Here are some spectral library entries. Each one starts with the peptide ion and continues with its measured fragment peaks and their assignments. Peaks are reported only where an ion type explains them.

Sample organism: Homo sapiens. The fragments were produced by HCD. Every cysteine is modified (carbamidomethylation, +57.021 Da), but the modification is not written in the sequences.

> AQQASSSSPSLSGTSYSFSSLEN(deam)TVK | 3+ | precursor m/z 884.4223
129.103	22	y1-H2O
130.087	14	y1-NH3
136.077	56	immonium Y
147.114	22	y1
183.078	15	b2-NH3
200.105	61	b2
246.183	18	y2
328.165	40	b3
347.231	40	y3
399.202	18	b4
573.289	16	y5-H2O
591.302	49	y5
704.384	14	y6
791.419	37	y7
878.452	95	y8
1025.522	81	y9
1112.553	100	y10
1362.646	36	y12
1520.715	33	y14
Confidence: very high, 99%

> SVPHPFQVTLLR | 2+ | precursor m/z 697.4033
110.072	10	immonium H
120.081	2	immonium F
159.113	4	a2
175.120	5	y1
187.109	2	b2
201.124	1	int VT
207.125	11	int PH-CO
217.135	3	int PF-CO
228.135	1	int QV
235.120	50	int PH
245.131	2	int PF
373.188	4	int PFQ
421.221	3	b4
487.299	2	y8^2+
502.339	1	y4
546.823	5	y9-H2O^2+
555.826	2	y9^2+
604.354	7	y10^2+
729.465	4	y6
876.534	6	y7
956.570	3	y8-NH3
973.587	100	y8
1110.650	4	y9
1207.707	4	y10
Confidence: very high, 99%

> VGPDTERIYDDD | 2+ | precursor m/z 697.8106
102.055	58	immonium E
129.102	75	a2
134.044	30	y1
136.076	100	immonium Y
157.097	21	b2
231.061	64	y2-H2O
249.072	45	y2
270.108	39	int GPD
610.759	25	y10-H2O^2+
619.759	21	y10^2+
755.357	19	b7
796.345	39	y6
925.385	28	y7
1008.433	32	y8-H2O
1026.435	80	y8
1123.456	20	y9-H2O
1141.463	76	y9
1295.533	47	y11
Confidence: very high, 99%

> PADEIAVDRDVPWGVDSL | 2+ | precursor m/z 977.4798
102.055	7	immonium E
129.102	14	int GV-CO
132.101	9	y1
141.102	24	a2
157.097	8	int GV
159.092	7	immonium W
169.097	27	b2
175.071	8	int DS-CO
203.066	21	int DS
219.133	24	y2
245.075	11	int DE
272.122	8	int GVD
284.124	42	b3
316.150	12	y3-H2O
334.160	11	y3
341.160	37	int PWG
358.159	7	int DEI
359.156	12	int GVDS
385.170	14	a4
413.166	76	b4
440.228	27	int VPWG
472.238	7	y5-H2O
498.255	17	a5
526.250	22	b5
541.759	10	b10^2+
555.254	41	int PWGVD
569.292	8	a6
591.292	9	b11^2+
597.285	18	b6
639.818	11	b12^2+
642.286	9	int PWGVDS
676.330	7	y6
755.369	8	y7-H2O
761.367	22	b14^2+
773.380	71	y7
1082.509	83	b10
1143.575	8	y10
1153.583	40	a11
1163.568	11	b11-H2O
1181.576	100	b11
1258.603	15	y11
1357.674	16	y12
1428.710	34	y13
1464.711	19	b13
1521.730	12	b14
1541.793	8	y14
Confidence: very high, 99%

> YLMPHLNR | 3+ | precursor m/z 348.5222
110.072	18	immonium H
112.088	1	immonium R-NH3
136.077	100	immonium Y
175.120	13	y1
207.125	2	int PH-CO
223.156	3	int HL-CO
235.121	21	int PH
249.161	21	a2
251.150	2	int HL
270.158	7	y4^2+
272.136	3	y2-NH3
289.164	9	y2
318.685	2	y5^2+
385.223	5	y3-NH3
402.248	36	y3
522.278	2	y4-NH3
539.310	20	y4
636.363	34	y5
Confidence: very high, 99%